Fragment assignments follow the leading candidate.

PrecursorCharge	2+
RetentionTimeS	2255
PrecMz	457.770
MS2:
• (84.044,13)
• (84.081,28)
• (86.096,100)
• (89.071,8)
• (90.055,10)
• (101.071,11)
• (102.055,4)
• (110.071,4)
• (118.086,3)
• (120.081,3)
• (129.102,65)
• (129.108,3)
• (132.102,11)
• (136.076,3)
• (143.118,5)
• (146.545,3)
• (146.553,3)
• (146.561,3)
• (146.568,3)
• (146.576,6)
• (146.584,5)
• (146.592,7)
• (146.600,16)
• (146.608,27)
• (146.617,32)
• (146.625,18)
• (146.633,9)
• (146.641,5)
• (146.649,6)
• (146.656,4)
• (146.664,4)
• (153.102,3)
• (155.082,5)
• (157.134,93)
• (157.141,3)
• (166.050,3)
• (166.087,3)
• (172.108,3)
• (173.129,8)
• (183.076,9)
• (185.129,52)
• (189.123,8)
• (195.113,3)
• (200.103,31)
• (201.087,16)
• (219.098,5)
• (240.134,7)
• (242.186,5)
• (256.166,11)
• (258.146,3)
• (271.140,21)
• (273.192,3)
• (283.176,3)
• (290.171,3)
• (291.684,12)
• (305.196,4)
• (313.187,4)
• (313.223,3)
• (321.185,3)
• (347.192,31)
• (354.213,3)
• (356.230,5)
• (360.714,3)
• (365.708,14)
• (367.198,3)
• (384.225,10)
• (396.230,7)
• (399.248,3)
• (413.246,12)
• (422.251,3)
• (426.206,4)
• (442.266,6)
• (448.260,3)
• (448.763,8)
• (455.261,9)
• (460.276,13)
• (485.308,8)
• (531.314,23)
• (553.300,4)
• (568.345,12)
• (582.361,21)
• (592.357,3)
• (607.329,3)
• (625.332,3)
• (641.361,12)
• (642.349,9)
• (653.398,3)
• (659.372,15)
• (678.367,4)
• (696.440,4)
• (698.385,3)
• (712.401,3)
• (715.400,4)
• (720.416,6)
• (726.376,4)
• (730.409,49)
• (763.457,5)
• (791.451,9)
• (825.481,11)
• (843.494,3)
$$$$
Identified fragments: 84.044: Imm-E-H2O, 84.081: Imm-K-NH3, 86.096: Imm-L/I, 90.055: y1, 101.071: Imm-Q, 102.055: Imm-E, 157.134: a2, 172.108: internal AQ-CO, 185.129: b2, 200.103: internal AQ, 201.087: y2-H2O, 219.098: y2, 240.134: internal KE-H2O, 242.186: internal IK, 256.166: b3, 258.146: internal KE, 271.140: internal AQA, 313.187: internal LAQ, 313.223: internal AIK, 321.185: y6-H2O++, 347.192: y3, 356.230: a4, 365.708: y7++, 367.198: b4-NH3, 384.225: b4, 413.246: b8++, 422.251: y8++, 442.266: y4-H2O, 448.763: parent-H2O++, 455.261: b5, 460.276: y4, 531.314: y5, 568.345: b6, 641.361: y6-H2O, 642.349: y6-NH3, 659.372: y6, 696.440: b7, 712.401: y7-H2O, 730.409: y7, 825.481: b8, 843.494: y8
Possible identities:
1. ALAQAIKEA 0.99
Chemical formula: C40H71N11O13; Theoretical neutral mass: 913.5233 Da; Intensity explained: 61%; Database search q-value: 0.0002; Organism: Homo sapiens; Neutral mass: 913.525 Da; Order not fixed by the main ion series: none

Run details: Sample origin: Homo sapiens. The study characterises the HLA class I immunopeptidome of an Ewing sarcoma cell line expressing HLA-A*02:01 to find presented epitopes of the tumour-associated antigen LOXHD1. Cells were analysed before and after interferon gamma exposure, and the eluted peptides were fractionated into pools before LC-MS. Conditions of this sample: run type: fraction series; strain: SK-N-MC expressing HLA-A*02:01; material: cells; health: Ewing sarcoma; treatment: interferon gamma; dose: 100 IU/mL; time: 24 h; extract: HLA class I peptides (bb7.2 immunoprecipitation); fraction: 4. No protease was used to prepare these peptides. The peptide ions were fragmented by HCD; the mass spectrometer was Orbitrap Fusion.